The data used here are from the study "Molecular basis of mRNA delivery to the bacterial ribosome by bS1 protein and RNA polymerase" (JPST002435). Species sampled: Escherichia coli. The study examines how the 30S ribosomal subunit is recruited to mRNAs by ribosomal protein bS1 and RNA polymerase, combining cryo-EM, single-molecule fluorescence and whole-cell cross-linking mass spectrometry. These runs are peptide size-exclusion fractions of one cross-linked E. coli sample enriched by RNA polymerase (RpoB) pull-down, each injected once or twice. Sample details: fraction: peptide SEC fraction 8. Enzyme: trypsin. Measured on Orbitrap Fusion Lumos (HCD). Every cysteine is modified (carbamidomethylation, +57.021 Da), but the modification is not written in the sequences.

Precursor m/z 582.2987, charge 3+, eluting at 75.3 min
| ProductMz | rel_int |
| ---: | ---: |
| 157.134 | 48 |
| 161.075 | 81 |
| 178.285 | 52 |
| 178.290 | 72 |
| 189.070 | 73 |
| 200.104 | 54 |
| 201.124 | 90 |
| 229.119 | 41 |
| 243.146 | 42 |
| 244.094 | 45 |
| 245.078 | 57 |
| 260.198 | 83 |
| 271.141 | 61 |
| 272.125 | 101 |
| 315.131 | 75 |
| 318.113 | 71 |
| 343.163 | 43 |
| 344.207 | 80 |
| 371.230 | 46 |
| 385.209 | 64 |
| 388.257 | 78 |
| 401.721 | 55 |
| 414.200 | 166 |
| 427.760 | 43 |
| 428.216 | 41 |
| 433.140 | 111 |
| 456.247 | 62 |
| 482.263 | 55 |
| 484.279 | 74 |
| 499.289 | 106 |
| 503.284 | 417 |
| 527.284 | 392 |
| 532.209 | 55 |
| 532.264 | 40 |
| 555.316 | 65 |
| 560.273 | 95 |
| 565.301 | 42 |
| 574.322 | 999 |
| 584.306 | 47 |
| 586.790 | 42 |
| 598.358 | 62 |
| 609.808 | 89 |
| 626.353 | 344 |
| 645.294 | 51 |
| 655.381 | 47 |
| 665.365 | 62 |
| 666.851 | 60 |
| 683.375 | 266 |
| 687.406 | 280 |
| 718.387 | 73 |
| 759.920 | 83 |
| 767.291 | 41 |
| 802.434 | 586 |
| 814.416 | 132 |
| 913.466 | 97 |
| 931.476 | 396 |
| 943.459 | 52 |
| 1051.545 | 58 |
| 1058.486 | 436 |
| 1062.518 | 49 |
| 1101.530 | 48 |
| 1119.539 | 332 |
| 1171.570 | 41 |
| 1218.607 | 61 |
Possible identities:
1) AAGAE(me)LVGMEDLADQIK | 90%
PTMs: methylation on E5; Elemental formula: C74H125N19O27S; Theoretical neutral mass: 1743.8713 Da; Matched intensity: 87%; Bond coverage: 13 of 16; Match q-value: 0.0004; Source protein: Large ribosomal subunit protein uL1 (rplA, P0A7L2); Observed mass: 1743.874 Da
Annotated peaks: 161.075 int(GM-CO); 189.070 int(GM); 200.104 b3+; 201.124 int(DL-CO); 229.119 int(DL); 243.146 a4+; 244.094 int(DQ); 245.078 int(ED); 260.198 y2+; 271.141 b4+; 272.125 int(GAE(me)); 315.131 int(ADQ); 318.113 int(GME); 343.163 int(AGAE(me)); 344.207 y6++; 371.230 y3-NH3+; 385.209 int(GAE(me)L); 388.257 y3+; 401.721 y7++; 414.200 b5+; 428.216 int(LADQ); 433.140 int(GMED); 499.289 a6+; 503.284 y4+; 527.284 b6+; 560.273 y10++; 574.322 y5+; 598.358 a7+; 609.808 y11++; 626.353 b7+; 655.381 a8+; 665.365 b8-H2O+; 683.375 b8+; 687.406 y6+; 802.434 y7+; 814.416 b9+; 913.466 y8-H2O+; 931.476 y8+; 943.459 b10+; 1058.486 b11+; 1062.518 y9+; 1101.530 y10-H2O+; 1119.539 y10+; 1171.570 b12+; 1218.607 y11+